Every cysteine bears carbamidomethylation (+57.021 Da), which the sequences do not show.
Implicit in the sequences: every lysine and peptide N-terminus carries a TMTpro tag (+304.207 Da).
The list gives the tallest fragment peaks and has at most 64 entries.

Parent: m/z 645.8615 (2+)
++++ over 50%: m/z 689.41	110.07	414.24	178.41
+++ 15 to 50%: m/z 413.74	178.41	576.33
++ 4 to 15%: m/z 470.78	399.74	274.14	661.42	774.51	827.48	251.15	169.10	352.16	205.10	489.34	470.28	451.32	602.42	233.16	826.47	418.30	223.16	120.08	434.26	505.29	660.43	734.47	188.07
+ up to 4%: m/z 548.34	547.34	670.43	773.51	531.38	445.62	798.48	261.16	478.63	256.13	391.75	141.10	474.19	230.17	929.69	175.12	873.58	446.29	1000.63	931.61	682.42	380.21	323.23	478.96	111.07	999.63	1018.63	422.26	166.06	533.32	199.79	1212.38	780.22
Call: EAALHIFW, probability 99%
Modified residues: only the fixed ones; Chemical formula: C57[13C]7H92N12[15N]2O14; Monoisotopic mass: 1289.7093 Da; Share of listed intensity explained: 51%; Bonds covered: 7 of 7; Stretches of unproven order: none
Peaks accounted for: 110.07 [Imm-H], 120.08 [Imm-F], 205.10 [y1], 223.16 [int LH-CO], 233.16 [int IF-CO], 251.15 [int LH], 261.16 [int IF], 352.16 [y2], 413.74 [b5 2+], 434.26 [b1], 470.28 [b6 2+], 505.29 [b2], 576.33 [b3], 661.42 [a4], 689.41 [b4], 798.48 [a5], 826.47 [b5]

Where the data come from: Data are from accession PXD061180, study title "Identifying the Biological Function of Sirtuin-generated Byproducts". The sample analysed here came from Homo sapiens. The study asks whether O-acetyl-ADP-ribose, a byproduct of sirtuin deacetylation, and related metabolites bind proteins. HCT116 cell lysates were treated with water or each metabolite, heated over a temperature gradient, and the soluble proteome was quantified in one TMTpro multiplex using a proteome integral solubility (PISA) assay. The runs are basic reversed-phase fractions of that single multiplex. Sample conditions: strain: HCT116; material: cell lysate; extract: soluble fraction after 48-58 °C heat gradient; multiplexed treatments: water control, O-acetyl-ADP-ribose, ADP-ribose, nicotinamide, NAD, AMP (1 mM each). Protease used: trypsin. These are HCD spectra acquired on Orbitrap Fusion Lumos.